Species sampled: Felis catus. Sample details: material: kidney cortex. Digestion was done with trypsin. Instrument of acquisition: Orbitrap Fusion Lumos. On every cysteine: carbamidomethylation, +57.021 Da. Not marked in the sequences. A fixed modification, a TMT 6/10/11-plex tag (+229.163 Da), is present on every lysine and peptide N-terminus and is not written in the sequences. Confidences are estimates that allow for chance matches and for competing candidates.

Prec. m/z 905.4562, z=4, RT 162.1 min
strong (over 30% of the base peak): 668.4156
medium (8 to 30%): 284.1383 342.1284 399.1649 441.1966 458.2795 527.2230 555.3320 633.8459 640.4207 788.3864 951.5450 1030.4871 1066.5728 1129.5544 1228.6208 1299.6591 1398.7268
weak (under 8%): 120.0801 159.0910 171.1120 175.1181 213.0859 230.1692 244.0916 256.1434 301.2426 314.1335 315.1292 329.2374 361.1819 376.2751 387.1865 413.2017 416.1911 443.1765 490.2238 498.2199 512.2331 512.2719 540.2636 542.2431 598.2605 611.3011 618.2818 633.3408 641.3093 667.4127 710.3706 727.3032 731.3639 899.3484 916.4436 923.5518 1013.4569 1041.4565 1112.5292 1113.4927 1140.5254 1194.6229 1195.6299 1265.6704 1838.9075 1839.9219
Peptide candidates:
- VEPIPWDQAEGDLTPDEVVAVVNQGLQEGER 0.99
Calculated mass: 3617.8052 Da; Source protein: adenosine deaminase (ADA, A0ABI7YGA6); Organism: Felis catus; Precursor neutral mass: 3617.796 Da; Residues the ladder does not order: P5-W6, E10-T14, P15-V18, G29-E30
Matched peaks: 159.0910: W immonium | 171.1120: VA internal | 175.1181: y1 | 213.0859: PD internal | 230.1692: tag ion | 244.0916: DQ internal | 256.1434: PW-CO internal | 284.1383: PW internal | 301.2426: a1 | 314.1335: TPD internal | 315.1292: DQA internal | 329.2374: b1 | 342.1284: PDE internal | 361.1819: y3 | 387.1865: GDLT internal | 399.1649: PWD internal | 441.1966: PDEV internal | 443.1765: TPDE internal | 458.2795: b2 | 490.2238: y4 | 527.2230: PWDQ internal | 540.2636: PDEVV internal | 555.3320: b3 | 598.2605: PWDQA internal | 611.3011: PDEVVA internal | 618.2818: y5 | 640.4207: a4 | 668.4156: b4 | 727.3032: PWDQAE internal | 731.3639: y6 | 788.3864: y7 | 916.4436: y8 | 923.5518: a6 | 951.5450: b6 | 1013.4569: y9-NH3 | 1030.4871: y9 | 1066.5728: b7 | 1112.5292: y10-NH3 | 1129.5544: y10 | 1194.6229: b8 | 1195.6299: b8 isotope | 1228.6208: y11 | 1265.6704: b9 | 1299.6591: y12 | 1398.7268: y13 | 1838.9075: y17 | 1839.9219: y17 isotope